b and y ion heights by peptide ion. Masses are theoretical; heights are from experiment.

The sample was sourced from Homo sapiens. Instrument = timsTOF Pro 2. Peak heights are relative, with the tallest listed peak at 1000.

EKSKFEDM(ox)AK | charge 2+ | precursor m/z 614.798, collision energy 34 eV
365.185 931 (y3)
480.212 494 (y4)
756.323 1000 (y6)
864.410 747 (b7)
884.418 460 (y7)
971.450 701 (y8)
1082.482 689 (b9)

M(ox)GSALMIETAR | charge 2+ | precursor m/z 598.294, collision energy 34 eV
292.096 435 (b3)
476.217 427 (b5)
476.246 377 (y4)
589.330 630 (y5)
720.342 348 (b7)
720.371 688 (y6)
833.455 1000 (y7)
904.492 594 (y8)
991.524 326 (y9)
1048.546 145 (y10)

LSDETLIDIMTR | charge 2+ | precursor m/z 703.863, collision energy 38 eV
276.167 583 (y2)
316.150 353 (b3)
407.207 203 (y3)
445.193 410 (b4)
520.291 306 (y4)
546.241 222 (b5)
635.318 1000 (y5)
659.325 548 (b6)
748.402 946 (y6)
772.409 107 (b7)
861.486 954 (y7)
887.436 249 (b8)
962.534 893 (y8)
1091.577 138 (y9)
1206.604 383 (y10)
1293.635 418 (y11)

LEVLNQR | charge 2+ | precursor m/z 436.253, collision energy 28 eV
243.134 461 (b2)
303.178 171 (y2)
342.202 231 (b3)
417.220 535 (y3)
455.286 231 (b4)
530.305 294 (y4)
629.373 598 (y5)
697.388 266 (b6)
758.416 1000 (y6)

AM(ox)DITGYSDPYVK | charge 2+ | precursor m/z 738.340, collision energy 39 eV
219.080 774 (b2)
506.297 814 (y4)
548.238 422 (b5)
708.356 343 (y6)
871.420 471 (y7)
1029.489 1000 (y9)
1257.600 529 (y11)